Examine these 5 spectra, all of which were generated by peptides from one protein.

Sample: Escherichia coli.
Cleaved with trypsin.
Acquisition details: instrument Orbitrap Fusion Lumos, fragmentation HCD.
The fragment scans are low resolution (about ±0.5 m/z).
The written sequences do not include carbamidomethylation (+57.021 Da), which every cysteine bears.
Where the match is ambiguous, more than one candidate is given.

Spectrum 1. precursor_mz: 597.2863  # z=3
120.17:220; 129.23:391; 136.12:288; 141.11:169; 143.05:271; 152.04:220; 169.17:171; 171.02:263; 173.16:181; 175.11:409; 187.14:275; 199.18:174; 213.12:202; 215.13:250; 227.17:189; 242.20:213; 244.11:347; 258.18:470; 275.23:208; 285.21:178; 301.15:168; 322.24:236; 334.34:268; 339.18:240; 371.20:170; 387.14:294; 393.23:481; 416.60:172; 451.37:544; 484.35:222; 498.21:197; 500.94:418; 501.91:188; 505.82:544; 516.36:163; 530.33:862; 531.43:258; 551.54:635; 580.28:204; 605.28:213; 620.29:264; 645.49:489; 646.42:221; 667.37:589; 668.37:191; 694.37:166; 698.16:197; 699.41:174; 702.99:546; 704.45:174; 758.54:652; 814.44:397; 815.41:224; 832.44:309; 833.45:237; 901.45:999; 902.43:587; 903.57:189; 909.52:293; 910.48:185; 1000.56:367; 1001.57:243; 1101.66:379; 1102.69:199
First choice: SGLQDGMTVSFHHAFR, very high, 99%
Peak annotations: {"y1": 175.11, "y2": 322.24, "y3": 393.23, "y4": 530.33, "y5": 667.37, "y6": 814.44, "y7": 901.45, "y7++": 451.37, "y8": 1000.56, "y8++": 500.94, "y9": 1101.66, "y9++": 551.54, "y11++": 645.49, "y12++": 702.99, "b3": 258.18, "b13++": 699.41, "y5++ or y8+++": 334.34, "immonium F": 120.17, "y4 13C": 531.43, "y5 13C": 668.37, "y6 13C": 815.41, "y7 13C": 902.43, "y8 13C": 1001.57, "y9 13C": 1102.69}

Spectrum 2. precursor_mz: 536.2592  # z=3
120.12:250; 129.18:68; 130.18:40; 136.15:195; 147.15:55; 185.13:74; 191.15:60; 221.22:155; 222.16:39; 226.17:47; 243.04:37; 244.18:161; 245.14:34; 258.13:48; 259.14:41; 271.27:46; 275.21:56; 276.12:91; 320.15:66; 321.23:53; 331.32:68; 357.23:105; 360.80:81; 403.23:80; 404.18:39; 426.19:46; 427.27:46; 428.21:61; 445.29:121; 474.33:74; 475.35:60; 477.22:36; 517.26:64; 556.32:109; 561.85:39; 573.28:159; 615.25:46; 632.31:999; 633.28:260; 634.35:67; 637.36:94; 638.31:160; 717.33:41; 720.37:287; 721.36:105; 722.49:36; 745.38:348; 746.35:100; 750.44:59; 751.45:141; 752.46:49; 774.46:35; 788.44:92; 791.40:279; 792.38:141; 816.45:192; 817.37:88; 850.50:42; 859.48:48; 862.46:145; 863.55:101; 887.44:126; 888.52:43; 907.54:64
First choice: RAECDLAAFQNSPK, very high, 99%
Peak annotations: {"y1": 147.15, "y2": 244.18, "y3": 331.32, "y4": 445.29, "y5": 573.28, "y6": 720.37, "y6++": 360.80, "y7": 791.40, "y8": 862.46, "b3": 357.23, "b4": 517.26, "b5": 632.31, "b6": 745.38, "b7": 816.45, "b8": 887.44, "y2-H2O": 226.17, "y4-NH3": 428.21, "y5-NH3": 556.32, "b5-NH3": 615.25, "immonium F": 120.12, "b5 13C": 633.28, "y6 13C": 721.36, "b6 13C": 746.35, "y7 13C": 792.38, "b7 13C": 817.37, "y8 13C": 863.55, "b8 13C": 888.52}

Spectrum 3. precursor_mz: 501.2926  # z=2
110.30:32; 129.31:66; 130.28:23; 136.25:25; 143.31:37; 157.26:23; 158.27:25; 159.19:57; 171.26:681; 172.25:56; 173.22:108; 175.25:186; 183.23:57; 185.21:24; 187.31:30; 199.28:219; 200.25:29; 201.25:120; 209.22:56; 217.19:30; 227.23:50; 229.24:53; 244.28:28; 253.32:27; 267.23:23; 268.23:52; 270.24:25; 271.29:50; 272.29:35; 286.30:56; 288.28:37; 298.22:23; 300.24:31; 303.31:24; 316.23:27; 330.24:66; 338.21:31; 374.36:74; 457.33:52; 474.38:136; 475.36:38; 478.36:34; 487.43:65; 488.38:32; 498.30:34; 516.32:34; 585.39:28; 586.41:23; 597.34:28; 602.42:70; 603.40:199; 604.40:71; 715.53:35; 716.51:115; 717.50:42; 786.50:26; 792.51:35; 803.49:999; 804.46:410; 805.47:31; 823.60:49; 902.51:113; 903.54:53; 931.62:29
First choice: VVSIEWLR, very high, 99%
Peak annotations: {"y1": 175.25, "y2": 288.28, "y3": 474.38, "y4": 603.40, "y5": 716.51, "y6": 803.49, "y7": 902.51, "b2": 199.28, "b3": 286.30, "y1-H2O": 157.26, "y1-NH3": 158.27, "y2-H2O": 270.24, "y2-NH3": 271.29, "y3-NH3": 457.33, "y4-H2O": 585.39, "y6-NH3": 786.50, "b3-H2O": 268.23, "a2": 171.26, "immonium W": 159.19, "y3 13C": 475.36, "y4 13C": 604.40, "y5 13C": 717.50, "y6 13C": 804.46, "y7 13C": 903.54}

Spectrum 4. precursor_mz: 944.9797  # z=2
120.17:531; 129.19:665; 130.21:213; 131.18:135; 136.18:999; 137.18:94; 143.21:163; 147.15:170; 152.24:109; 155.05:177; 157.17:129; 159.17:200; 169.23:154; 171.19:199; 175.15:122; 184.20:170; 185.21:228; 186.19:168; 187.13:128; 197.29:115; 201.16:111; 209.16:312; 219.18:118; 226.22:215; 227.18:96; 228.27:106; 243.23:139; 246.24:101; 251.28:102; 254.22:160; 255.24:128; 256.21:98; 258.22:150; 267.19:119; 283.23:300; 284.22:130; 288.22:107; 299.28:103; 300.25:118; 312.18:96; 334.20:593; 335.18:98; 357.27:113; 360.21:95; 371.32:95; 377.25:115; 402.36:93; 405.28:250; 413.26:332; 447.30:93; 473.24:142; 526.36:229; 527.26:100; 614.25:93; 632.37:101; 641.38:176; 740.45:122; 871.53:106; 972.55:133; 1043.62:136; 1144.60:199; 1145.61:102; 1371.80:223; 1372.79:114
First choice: ADFALGGITATMVDLHEK, very high, 99%
Peak annotations: {"y1": 147.15, "y3": 413.26, "y4": 526.36, "y5": 641.38, "y6": 740.45, "y7": 871.53, "y8": 972.55, "y9": 1043.62, "y10": 1144.60, "y13": 1371.80, "b2": 187.13, "b3": 334.20, "b4": 405.28, "b7": 632.37, "y1-H2O": 129.19, "y2-H2O": 258.22, "b7-H2O": 614.25, "a2": 159.17, "a4": 377.25, "immonium F": 120.17, "y4 13C": 527.26, "y10 13C": 1145.61, "y13 13C": 1372.79}

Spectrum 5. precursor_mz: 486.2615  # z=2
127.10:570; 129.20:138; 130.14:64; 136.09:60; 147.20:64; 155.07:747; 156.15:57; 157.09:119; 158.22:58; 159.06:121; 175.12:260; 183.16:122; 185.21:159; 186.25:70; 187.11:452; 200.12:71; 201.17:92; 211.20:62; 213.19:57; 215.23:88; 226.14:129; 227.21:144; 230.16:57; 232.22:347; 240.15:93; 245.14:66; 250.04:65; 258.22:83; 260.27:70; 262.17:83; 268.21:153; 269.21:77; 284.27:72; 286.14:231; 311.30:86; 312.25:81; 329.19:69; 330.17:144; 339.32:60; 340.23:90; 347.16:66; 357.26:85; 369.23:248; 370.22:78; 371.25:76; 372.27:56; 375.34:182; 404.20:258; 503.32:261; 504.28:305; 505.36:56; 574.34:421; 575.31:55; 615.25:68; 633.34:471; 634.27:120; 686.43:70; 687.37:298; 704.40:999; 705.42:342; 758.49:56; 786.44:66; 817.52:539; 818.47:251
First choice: GPLAEEISR, very high, 99%
Peak annotations: {"y1": 175.12, "y2": 262.17, "y3": 375.34, "y4": 504.28, "y5": 633.34, "y6": 704.40, "y7": 817.52, "b2": 155.07, "b3": 268.21, "b4": 339.32, "y1-H2O": 157.09, "y2-NH3": 245.14, "y3-H2O": 357.26, "y5-H2O": 615.25, "y6-H2O": 686.43, "y6-NH3": 687.37, "a2": 127.10, "a3": 240.15, "y4 13C": 505.36, "y5 13C": 634.27, "y6 13C": 705.42, "y7 13C": 818.47}

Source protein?
Citrate lyase alpha chain (citF, P75726).

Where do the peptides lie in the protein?
RAECDLAAFQNSPK (20-33), SGLQDGMTVSFHHAFR (57-72), GPLAEEISR (126-134), ADFALGGITATMVDLHEK (300-317), VVSIEWLR (464-471).

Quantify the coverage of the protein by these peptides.
The protein has 510 residues and they cover 65 of them (13%).